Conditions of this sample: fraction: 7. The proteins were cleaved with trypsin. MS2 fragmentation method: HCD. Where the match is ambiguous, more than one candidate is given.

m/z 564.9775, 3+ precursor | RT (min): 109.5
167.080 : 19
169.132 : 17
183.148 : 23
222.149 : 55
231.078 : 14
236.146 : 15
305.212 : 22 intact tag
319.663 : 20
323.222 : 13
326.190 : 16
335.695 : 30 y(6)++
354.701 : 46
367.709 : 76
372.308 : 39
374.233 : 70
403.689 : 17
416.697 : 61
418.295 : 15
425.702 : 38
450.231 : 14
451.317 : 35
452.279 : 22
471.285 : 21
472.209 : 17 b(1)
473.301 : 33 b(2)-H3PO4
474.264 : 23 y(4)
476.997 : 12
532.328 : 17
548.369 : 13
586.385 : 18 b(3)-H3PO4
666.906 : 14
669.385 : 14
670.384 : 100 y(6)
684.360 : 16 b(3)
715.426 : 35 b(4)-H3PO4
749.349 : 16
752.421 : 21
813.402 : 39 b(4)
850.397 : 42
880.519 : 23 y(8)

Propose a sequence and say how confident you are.
1) (tmtpro)-S(ph)VIEPLPVTPTR (confident)

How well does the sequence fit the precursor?
Computed m/z 564.9801, giving -4.5 ppm error.

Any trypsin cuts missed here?
Zero.

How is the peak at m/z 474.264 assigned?
At m/z 474.264: y(4), corresponding to the last 4 residues (TPTR), charge 1+.